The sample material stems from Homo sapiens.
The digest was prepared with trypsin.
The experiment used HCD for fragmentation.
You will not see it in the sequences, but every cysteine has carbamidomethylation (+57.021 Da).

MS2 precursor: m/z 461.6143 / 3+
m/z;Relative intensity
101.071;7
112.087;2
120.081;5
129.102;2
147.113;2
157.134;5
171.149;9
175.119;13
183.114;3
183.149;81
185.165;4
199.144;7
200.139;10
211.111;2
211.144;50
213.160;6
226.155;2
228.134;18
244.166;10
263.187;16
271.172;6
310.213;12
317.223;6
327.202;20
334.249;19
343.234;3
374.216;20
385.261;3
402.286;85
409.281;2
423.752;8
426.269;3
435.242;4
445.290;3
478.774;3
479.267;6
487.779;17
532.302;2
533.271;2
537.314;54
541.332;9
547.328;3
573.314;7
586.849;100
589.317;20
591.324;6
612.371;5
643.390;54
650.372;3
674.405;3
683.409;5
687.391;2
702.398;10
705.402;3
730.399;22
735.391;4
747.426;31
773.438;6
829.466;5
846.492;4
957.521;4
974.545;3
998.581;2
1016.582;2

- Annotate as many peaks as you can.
  m/z 101.071: imm. Q
m/z 112.087: imm. R-NH3
m/z 120.081: imm. F
m/z 171.149: internal VV-CO
m/z 175.119: y1
m/z 183.149: a2
m/z 185.165: internal LV-CO
m/z 199.144: internal VV
m/z 200.139: internal VQ-CO
m/z 211.144: b2
m/z 213.160: internal LV
m/z 228.134: internal VQ
m/z 310.213: b3
m/z 327.202: internal VVQ
m/z 374.216: y6++
m/z 409.281: b4
m/z 423.752: y7++
m/z 426.269: internal VVQV
m/z 478.774: y8-H2O++
m/z 479.267: y8-NH3++
m/z 487.779: y8++
m/z 532.302: y4-NH3
m/z 537.314: y9++
m/z 573.314: internal PTFAR
m/z 586.849: y10++
m/z 643.390: y11++
m/z 650.372: y5
m/z 730.399: y6-NH3
m/z 747.426: y6
m/z 829.466: y7-NH3
m/z 846.492: y7
m/z 957.521: y8-NH3
m/z 974.545: y8

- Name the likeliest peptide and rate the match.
  PLVVQVPTFARR, probability 99%

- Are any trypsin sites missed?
  missed=1; after R11.

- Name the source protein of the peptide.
  E3 SUMO-protein ligase CBX4 (CBX4, O00257), residues 78 to 89.

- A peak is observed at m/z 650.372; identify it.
  The identity of the m/z 650.372 peak is y5: the last 5 residues (TFARR), charge 1+.

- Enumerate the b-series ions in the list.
  b2, b3 and b4.